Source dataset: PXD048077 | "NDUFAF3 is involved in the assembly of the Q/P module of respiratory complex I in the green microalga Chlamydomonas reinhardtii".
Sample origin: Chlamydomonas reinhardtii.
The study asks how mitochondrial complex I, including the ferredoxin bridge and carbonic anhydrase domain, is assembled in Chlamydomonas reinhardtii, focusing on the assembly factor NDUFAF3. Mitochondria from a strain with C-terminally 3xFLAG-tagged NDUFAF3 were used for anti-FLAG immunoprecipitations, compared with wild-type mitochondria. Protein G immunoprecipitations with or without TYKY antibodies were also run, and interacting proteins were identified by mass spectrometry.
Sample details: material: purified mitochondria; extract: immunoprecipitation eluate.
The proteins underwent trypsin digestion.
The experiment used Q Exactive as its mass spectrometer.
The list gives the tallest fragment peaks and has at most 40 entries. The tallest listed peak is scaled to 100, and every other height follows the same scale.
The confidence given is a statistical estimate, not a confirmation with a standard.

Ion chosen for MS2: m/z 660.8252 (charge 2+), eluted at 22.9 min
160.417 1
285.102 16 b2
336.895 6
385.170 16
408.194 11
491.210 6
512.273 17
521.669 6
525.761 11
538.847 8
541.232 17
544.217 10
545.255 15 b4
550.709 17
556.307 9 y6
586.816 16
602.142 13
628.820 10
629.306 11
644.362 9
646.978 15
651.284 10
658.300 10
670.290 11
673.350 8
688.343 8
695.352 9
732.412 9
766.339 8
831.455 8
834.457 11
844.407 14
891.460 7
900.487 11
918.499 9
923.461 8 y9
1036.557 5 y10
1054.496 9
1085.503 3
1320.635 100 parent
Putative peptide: HM(+15.99)LFYGPPGTGK
Estimated probability: 0.90
Alternative assignments: none
Share of listed intensity explained: 31% | Observed mass: 1319.636 Da